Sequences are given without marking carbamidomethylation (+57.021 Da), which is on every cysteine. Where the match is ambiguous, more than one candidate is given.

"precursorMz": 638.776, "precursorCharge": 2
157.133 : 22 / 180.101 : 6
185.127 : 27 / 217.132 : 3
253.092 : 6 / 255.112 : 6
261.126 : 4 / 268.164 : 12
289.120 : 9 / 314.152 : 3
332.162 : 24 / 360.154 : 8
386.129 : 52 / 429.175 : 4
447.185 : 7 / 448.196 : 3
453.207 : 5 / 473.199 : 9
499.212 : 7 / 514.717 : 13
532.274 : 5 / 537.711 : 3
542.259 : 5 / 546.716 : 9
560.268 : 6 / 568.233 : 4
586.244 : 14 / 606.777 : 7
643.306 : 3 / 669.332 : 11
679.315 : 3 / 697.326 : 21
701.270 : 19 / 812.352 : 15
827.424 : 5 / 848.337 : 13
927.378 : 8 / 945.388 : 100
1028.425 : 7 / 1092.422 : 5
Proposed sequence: ALM(ox)PFDSLHDD, confident
Modified residues: oxidation on M3; Formula: C55H81N13O20S; Explained intensity: 85%; Bond coverage: 7 of 10; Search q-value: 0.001; Taxon: Mus musculus; Cleavage: one end was not made by the enzyme; Order taken from the database: A1-L2, H9-D11
Identified fragments:
157.133 : 22 (a2) / 180.101 : 6 (unknown)
185.127 : 27 (b2) / 217.132 : 3 (unknown)
253.092 : 6 (internal-HD) / 255.112 : 6 (unknown)
261.126 : 4 (internal-LM(ox)) / 268.164 : 12 (b3-CH4SO)
289.120 : 9 (unknown) / 314.152 : 3 (b3-H2O)
332.162 : 24 (b3) / 360.154 : 8 (internal-PFD)
386.129 : 52 (y3) / 429.175 : 4 (unknown)
447.185 : 7 (internal-PFDS) / 448.196 : 3 (unknown)
453.207 : 5 (internal-DSLH) / 473.199 : 9 (y8^2+)
499.212 : 7 (y4) / 514.717 : 13 (y9-CH4SO^2+)
532.274 : 5 (unknown) / 537.711 : 3 (y9-H2O^2+)
542.259 : 5 (unknown) / 546.716 : 9 (y9^2+)
560.268 : 6 (internal-PFDSL) / 568.233 : 4 (y5-H2O)
586.244 : 14 (y5) / 606.777 : 7 (parent-CH4SO^2+)
643.306 : 3 (unknown) / 669.332 : 11 (unknown)
679.315 : 3 (unknown) / 697.326 : 21 (internal-PFDSLH)
701.270 : 19 (y6) / 812.352 : 15 (unknown)
827.424 : 5 (b8-CH4SO) / 848.337 : 13 (y7)
927.378 : 8 (y8-H2O) / 945.388 : 100 (y8)
1028.425 : 7 (y9-CH4SO) / 1092.422 : 5 (y9)

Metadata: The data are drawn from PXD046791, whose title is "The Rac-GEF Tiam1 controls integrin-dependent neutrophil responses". The biological source of the sample is Mus musculus. Recorded for this sample: material: neutrophils; treatment: fMLP; bait GST-Rac1-G15A; extract: GST-Rac1-G15A pull-down, high-pH reversed-phase fractions. Proteins were proteolysed with trypsin. Instrument: Orbitrap Fusion Lumos (fragmentation by HCD).